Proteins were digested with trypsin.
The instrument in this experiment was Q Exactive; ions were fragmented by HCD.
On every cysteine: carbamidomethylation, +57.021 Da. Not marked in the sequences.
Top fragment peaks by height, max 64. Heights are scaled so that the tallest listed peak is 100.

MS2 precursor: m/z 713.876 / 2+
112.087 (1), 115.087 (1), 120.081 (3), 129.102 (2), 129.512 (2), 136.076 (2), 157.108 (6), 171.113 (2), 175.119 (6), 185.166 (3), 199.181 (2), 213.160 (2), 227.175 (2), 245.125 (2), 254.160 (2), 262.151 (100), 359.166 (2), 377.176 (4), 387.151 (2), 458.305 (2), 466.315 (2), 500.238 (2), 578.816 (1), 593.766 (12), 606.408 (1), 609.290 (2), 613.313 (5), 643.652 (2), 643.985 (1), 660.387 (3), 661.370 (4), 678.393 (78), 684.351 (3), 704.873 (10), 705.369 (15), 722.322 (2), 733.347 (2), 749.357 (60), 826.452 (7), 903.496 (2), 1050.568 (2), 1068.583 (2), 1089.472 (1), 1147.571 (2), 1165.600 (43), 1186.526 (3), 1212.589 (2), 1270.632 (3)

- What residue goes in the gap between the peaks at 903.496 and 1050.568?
  Gap of 147.072 observed, consistent with residue mass 147.068 for phenylalanine (F).

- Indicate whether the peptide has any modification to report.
  Yes, the following: deamidation on N10.

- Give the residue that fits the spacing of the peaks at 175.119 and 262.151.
  Peak-to-peak difference 87.032; matches serine (S), residue mass 87.032.

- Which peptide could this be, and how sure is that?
  RPVLPDPQFN[+0.9840]SR
Est. probability: 99%
Other possibilities: none

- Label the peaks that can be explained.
  175.119 [y1], 262.151 [y2], 377.176 [y3], 749.357 [y6], 1270.632 [y11], 254.160 [b2], 466.315 [b4], 678.393 [b6], 903.496 [b8], 1050.568 [b9], 1165.600 [b10], 157.108 [y1-H2O], 245.125 [y2-NH3], 359.166 [y3-H2O], 660.387 [b6-H2O], 661.370 [b6-NH3], 1147.571 [b10-H2O], 704.873 [precursor-H2O^2], 705.369 [precursor-NH3^2], 185.166 [internal VL-CO], 213.160 [internal VL], 112.087 [imm. R-NH3], 120.081 [imm. F]

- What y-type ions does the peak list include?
  y1, y2, y3, y6 and y11.

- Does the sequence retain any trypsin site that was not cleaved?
  There are none.